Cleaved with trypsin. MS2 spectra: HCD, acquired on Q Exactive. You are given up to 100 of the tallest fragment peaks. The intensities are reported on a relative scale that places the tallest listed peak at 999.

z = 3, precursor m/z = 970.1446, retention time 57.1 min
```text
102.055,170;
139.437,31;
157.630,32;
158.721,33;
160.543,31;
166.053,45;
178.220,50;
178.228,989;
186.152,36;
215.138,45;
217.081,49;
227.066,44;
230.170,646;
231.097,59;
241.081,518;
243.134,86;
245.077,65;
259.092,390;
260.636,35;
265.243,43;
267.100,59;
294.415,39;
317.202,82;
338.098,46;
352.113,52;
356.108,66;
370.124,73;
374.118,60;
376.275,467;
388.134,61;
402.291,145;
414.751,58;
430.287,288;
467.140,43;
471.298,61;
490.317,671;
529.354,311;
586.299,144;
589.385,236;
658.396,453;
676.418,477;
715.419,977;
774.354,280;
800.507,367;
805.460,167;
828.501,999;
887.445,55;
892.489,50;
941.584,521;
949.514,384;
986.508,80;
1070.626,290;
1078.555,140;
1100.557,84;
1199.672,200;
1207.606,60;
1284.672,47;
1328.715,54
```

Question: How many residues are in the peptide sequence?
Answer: It has 22 residues.

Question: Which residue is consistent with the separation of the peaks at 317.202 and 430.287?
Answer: The residue matching the gap of 113.085 is leucine or isoleucine (L/I), residue mass 113.084.

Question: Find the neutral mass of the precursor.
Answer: 2907.412 Da = 3 × (m/z − 1.00728).

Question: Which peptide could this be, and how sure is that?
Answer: (+229.16)-SIVEGIIEEEEEDEEGSESVNK(+229.16), probability 99%

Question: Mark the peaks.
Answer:
ion	m/z
y1+	376.28
y2+	490.32
y3+	589.39
y4+	676.42
y5+	805.46
y6+	892.49
y7+	949.51
y8+	1078.56
y9+	1207.61
b1+	317.20
b2+	430.29
b3+	529.35
b4+	658.40
b5+	715.42
b6+	828.50
b7+	941.58
b8+	1070.63
b9+	1199.67
b10+	1328.72
a2+	402.29
a6+	800.51
internal IE-CO	215.14
internal SE	217.08
internal ED-H2O	227.07
internal EE-CO	231.10
internal EE-H2O	241.08
internal IE	243.13
internal ED	245.08
internal EE	259.09
internal EED-H2O	356.11
internal EEE-H2O	370.12
internal EED	374.12
internal EEE	388.13
imm E	102.06
whole tag	230.17

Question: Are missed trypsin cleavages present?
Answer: Zero missed sites.

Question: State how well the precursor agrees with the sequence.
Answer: Computed m/z 970.1448, giving -0.2 ppm error.

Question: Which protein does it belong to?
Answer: Protein phosphatase methylesterase 1 (Ppme1, Q4FZT2), residues 249 to 270.